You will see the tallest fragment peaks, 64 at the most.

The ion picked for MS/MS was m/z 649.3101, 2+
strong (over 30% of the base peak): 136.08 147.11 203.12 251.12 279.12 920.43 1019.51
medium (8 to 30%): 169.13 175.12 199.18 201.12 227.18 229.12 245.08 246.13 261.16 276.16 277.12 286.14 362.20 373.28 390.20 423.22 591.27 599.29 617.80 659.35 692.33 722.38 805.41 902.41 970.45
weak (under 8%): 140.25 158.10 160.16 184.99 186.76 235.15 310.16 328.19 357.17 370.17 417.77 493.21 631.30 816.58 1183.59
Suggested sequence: FMVDLTNDTNK (near certain)
PTMs: none | Calculated mass: 1296.6020 Da | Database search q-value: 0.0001 | Neutral mass: 1296.606 Da | Residues the ladder does not order: F1-M2, N7-D8
Annotated peaks:
m/z 251.12: a2
m/z 1019.51: y9
m/z 920.43: y8
m/z 279.12: b2
m/z 147.11: y1
m/z 201.12: DL-CO internal
m/z 692.33: y6
m/z 805.41: y7
m/z 591.27: y5
m/z 362.20: y3
m/z 229.12: DL internal
m/z 261.16: y2
m/z 493.21: b4
m/z 328.19: VDL internal

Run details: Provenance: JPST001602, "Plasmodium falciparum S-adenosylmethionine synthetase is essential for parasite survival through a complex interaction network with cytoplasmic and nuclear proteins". Sample details: organism: Plasmodium falciparum; strain: NF54; extract: streptavidin pull-down of biotinylated proteins; method: nanoLC-MS/MS Orbitrap Exploris 480 DDA positive mode. The digestion used trypsin. For these spectra the fragmentation method was HCD.